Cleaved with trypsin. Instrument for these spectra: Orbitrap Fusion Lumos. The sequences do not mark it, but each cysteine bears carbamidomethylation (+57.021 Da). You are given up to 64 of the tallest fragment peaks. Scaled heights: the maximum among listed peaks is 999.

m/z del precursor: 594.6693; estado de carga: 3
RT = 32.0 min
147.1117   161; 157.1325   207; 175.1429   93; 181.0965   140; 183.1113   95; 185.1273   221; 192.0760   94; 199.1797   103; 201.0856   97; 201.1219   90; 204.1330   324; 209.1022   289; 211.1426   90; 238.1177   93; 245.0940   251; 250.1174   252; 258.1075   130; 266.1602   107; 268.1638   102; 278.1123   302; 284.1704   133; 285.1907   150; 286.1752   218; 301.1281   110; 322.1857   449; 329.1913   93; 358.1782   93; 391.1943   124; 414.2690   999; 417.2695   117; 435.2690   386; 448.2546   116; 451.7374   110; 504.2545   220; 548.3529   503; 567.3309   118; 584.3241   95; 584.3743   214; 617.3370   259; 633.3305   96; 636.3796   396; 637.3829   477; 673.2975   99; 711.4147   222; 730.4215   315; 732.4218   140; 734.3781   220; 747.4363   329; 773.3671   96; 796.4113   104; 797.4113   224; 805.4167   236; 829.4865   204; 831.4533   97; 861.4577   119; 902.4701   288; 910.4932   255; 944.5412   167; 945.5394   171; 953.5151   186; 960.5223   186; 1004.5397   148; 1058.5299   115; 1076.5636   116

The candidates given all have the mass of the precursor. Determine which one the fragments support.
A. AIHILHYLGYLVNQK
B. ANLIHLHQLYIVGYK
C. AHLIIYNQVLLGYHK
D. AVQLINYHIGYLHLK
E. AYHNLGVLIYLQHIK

C = AHLIIYNQVLLGYHK. Matched b and y ions per candidate: 5 for A, 1 for B, 12 for C, 2 for D and 1 for E.

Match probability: 0.99
Peak annotations:
- 147.1117: y1
- 209.1022: b2
- 266.1602: y2-H2O
- 284.1704: y2
- 322.1857: b3
- 391.1943: int. IYN
- 435.2690: b4
- 504.2545: y4
- 548.3529: b5
- 617.3370: y5
- 711.4147: b6
- 730.4215: y6
- 829.4865: y7
- 953.5151: b8
Another precursor seems to contribute: IAEQYGIPLGK/2 at m/z 594.83, with b2 185.1273, y2 204.1330, y4 414.2690, y6 584.3743, y7 747.4363, y9 1004.5397